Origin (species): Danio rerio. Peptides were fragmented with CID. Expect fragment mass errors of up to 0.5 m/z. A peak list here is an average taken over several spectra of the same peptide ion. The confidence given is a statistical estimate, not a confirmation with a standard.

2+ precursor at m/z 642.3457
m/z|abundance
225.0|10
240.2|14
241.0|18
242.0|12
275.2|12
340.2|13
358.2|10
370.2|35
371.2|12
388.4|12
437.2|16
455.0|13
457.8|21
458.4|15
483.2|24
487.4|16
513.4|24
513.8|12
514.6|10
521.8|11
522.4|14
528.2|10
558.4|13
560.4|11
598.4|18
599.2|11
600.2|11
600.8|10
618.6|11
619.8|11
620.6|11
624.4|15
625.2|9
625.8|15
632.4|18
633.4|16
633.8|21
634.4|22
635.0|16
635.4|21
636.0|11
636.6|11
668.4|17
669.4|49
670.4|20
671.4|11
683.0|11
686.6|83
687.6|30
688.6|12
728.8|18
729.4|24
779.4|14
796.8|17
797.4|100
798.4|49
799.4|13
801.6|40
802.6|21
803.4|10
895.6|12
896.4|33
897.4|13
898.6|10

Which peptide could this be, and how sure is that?
  Q[-17.0265]EELDQAVIKK, probability 99%

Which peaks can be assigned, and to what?
m/z 241.0: b2
m/z 275.2: y2
m/z 370.2: b3
m/z 371.2: b3 isotope
m/z 388.4: y3
m/z 483.2: b4
m/z 487.4: y4
m/z 558.4: y5
m/z 598.4: b5
m/z 686.6: y6
m/z 687.6: y6 isotope
m/z 779.4: b7-H2O
m/z 797.4: b7
m/z 798.4: b7 isotope
m/z 801.6: y7
m/z 802.6: y7 isotope
m/z 896.4: b8
m/z 897.4: b8 isotope